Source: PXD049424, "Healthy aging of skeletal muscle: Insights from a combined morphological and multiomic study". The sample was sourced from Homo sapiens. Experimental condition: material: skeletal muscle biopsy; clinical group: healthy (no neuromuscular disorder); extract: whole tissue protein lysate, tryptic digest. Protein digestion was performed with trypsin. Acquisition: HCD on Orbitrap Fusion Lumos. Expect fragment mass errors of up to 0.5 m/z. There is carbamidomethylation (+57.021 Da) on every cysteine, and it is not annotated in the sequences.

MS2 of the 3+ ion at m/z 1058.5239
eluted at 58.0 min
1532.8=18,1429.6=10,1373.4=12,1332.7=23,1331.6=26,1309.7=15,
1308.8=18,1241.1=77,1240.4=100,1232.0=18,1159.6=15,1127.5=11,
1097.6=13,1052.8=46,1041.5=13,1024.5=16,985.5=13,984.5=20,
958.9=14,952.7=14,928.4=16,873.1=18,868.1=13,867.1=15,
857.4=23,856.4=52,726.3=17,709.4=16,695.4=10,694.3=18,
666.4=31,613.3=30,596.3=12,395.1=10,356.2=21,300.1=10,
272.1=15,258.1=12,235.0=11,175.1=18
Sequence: WIQEHPECAYN[+0.9840]LVNSPHLKPAWVLDR
Posterior probability: 0.90
Lower-ranked matches: WIQ[+0.9840]EHPECAYNLVNSPHLKPAWVLDR, probability 0.05
The doubt is over which residue is modified.
Modified residues: deamidation on N11 | Chemical formula: C145H213N39O40S | Precursor error: -1.7 ppm | Explained intensity: 59% | Bonds covered: 10 of 25 | Source protein: Glycogen debranching enzyme (AGL, P35573) | Residues: 227-252 | Organism: Homo sapiens
Fragment assignments under the best match:
ion	m/z
y(1)	175.1
a(2) or y(2)-H2O	272.1
b(2)	300.1
y(11)^2	666.4
b(5)	694.3
b(5) M+1	695.4
y(7)	856.4
y(7) M+1	857.4
y(15)^2	873.1
y(24)^3	958.9
y(8)	984.5
y(8) M+1	985.5
precursor-H2O^3	1052.8
y(9)	1097.6
y(19)^2	1127.5
b(19)^2	1159.6
y(21)^2	1240.4
y(11)	1331.6
y(11) M+1	1332.7
b(11)	1429.6
y(13)	1532.8